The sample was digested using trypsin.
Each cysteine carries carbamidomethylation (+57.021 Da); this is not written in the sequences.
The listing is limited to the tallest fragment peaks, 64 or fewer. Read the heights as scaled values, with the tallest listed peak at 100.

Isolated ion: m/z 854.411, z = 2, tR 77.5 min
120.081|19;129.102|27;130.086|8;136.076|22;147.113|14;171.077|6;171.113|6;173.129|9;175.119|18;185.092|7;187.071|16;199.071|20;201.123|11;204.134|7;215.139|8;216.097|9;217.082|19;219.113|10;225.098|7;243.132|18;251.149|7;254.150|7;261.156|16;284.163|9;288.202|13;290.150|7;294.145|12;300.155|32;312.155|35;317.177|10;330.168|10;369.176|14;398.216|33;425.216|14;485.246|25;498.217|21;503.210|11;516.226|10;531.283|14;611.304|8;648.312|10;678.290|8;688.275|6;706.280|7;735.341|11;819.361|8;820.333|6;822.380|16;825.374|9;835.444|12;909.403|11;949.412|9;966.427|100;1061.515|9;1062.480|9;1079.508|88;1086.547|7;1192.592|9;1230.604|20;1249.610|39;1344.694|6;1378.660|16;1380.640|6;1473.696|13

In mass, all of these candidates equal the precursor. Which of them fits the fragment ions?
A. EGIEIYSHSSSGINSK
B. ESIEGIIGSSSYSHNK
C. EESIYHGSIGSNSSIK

B, sequence ESIEGIIGSSSYSHNK. b and y ions with a match: 3 for A, 16 for B and 3 for C.

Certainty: 99%
Explained peaks: y1 = 147.113, y2 = 261.156, y3 = 398.216, y4 = 485.246, y5 = 648.312, y6 = 735.341, y7 = 822.380, y8 = 909.403, y9 = 966.427, y10 = 1079.508, y11 = 1192.592, y12 = 1249.610, y13 = 1378.660, b2 = 217.082, b3 = 330.168, b5 = 516.226, y1-H2O = 129.102, y1-NH3 = 130.086, y10-NH3 = 1062.480, b2-H2O = 199.071, b3-H2O = 312.155, b5-H2O = 498.217, b6-H2O = 611.304, int. GI = 171.113, int. SI-CO = 173.129, int. EG = 187.071, int. SI = 201.123, int. IE-CO = 215.139, int. SH = 225.098, int. IE = 243.132, int. IEG = 300.155, immonium Y = 136.076